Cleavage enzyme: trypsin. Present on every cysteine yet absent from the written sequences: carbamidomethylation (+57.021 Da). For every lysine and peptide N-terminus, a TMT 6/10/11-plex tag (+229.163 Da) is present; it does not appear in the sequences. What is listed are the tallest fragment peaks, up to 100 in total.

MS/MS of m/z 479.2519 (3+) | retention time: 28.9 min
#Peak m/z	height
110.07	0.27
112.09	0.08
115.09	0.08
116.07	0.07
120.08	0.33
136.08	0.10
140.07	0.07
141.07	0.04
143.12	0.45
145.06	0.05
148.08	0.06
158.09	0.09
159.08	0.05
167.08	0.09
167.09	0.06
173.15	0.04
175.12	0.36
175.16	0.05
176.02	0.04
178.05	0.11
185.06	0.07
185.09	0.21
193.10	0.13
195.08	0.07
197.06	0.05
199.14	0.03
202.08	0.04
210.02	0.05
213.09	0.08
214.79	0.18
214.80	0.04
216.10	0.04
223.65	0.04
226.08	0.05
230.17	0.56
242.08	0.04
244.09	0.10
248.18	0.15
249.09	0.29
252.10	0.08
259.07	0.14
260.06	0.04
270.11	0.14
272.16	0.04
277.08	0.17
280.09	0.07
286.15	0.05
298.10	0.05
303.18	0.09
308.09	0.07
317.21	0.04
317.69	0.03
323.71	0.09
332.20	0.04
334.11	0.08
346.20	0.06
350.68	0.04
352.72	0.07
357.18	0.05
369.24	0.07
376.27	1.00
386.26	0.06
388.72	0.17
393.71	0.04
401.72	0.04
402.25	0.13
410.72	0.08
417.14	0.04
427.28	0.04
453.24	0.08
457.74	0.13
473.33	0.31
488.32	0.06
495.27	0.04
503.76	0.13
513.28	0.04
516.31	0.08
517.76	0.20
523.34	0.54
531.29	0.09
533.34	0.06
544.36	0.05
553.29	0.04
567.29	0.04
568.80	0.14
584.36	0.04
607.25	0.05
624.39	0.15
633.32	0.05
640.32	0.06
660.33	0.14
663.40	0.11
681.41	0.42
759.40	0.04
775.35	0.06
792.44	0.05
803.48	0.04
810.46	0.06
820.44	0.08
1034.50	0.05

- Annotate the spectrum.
  - y1, 175.12
- y2, 303.18
- y3, 402.25
- y4, 531.29
- y5, 660.33
- y6, 775.35
- b2, 533.34
- b4^2, 388.72
- b5^2, 453.24
- b6, 1034.50
- b6^2, 517.76
- b7^2, 567.29
- y1-NH3, 158.09
- y2-NH3, 286.15
- y4-H2O, 513.28
- b2-NH3, 516.31
- b4-NH3, 759.40
- Imm-R-NH3, 112.09
- Imm-F, 120.08
- intact tag, 230.17

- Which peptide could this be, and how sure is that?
    RFQDEEVQR (prob. 90%)

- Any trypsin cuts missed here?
  n = 1; after R1.

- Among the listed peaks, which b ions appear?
  b2, b4, b5, b6 and b7.

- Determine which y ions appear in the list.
  y1, y2, y3, y4, y5 and y6.